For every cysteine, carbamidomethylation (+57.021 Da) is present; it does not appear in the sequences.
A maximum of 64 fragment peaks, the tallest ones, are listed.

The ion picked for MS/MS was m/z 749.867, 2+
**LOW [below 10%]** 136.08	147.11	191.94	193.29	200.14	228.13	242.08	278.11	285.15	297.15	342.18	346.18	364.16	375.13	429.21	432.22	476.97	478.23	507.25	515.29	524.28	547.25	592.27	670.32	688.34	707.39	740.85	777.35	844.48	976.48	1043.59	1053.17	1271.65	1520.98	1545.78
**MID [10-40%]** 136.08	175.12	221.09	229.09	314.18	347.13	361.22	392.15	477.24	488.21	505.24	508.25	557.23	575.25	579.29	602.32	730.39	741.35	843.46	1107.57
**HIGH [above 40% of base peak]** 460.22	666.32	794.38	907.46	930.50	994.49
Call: YGGNLSLQSAM(+15.99)SVR
Match confidence: almost certain
Elemental formula: C62H103N19O22S | Calculated mass: 1497.7246 Da | Matched intensity: 75% | Backbone bonds with an ion: 11 of 13 | Protein: DDB1- and CUL4-associated factor 5 (DCAF5, Q96JK2) | Species: Homo sapiens | Observed mass: 1497.719 Da
Peaks accounted for: 136.08 is imm. Y, 175.12 is y1, 200.14 is NL-CO internal, 221.09 is b2, 228.13 is NL internal, 229.09 is GGN internal, 278.11 is b3, 285.15 is GNL internal, 342.18 is GGNL internal, 361.22 is y3, 364.16 is a4, 375.13 is b4-NH3, 392.15 is b4, 477.24 is a5, 488.21 is b5-NH3, 505.24 is b5, 508.25 is y4, 515.29 is y5-CH4SO, 575.25 is b6-NH3, 579.29 is y5, 592.27 is b6, 602.32 is y6-CH4SO, 666.32 is y6, 741.35 is p-NH3++, 777.35 is y7-NH3, 794.38 is y7, 907.46 is y8, 930.50 is y9-CH4SO, 976.48 is y9-H2O, 994.49 is y9, 1043.59 is y10-CH4SO, 1107.57 is y10

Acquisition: Sample: Homo sapiens. Proteolytic enzyme: trypsin. The spectra were recorded with HCD fragmentation.